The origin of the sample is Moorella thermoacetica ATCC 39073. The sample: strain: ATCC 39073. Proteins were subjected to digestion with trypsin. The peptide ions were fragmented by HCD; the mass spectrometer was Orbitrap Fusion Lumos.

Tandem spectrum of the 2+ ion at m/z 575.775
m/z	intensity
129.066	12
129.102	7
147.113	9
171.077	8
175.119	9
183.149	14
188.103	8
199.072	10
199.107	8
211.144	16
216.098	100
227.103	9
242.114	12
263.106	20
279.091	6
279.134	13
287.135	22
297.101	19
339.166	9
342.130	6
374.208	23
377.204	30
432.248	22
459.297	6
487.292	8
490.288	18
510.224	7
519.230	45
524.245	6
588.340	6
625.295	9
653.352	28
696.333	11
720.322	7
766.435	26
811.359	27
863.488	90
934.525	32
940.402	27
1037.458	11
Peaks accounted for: y1 (175.119), a2 (183.149), b2 (211.144), int(PED) (342.130), y9-H2O(2+) (510.224), y9(2+) (519.230), y4 (524.245), y5 (625.295), y6 (696.333), y7 (811.359), y8 (940.402), y9 (1037.458)
Peptide call: LPEDATFSDR (99%)
Elemental formula: C49H75N13O19; Calculated mass: 1149.5302 Da; Explained intensity: 25%; Cleavages seen: 7 of 9; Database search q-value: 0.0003; Precursor neutral mass: 1149.535 Da; Stretches of unproven order: F7-D9
Probably mixed in: TNAPLYITEK, 2+, precursor 575.31. Ions: y1 (147.113), b2 (216.098), b3 (287.135), y3 (377.204), y4 (490.288), y5 (653.352), y6 (766.435), y7 (863.488), y8 (934.525)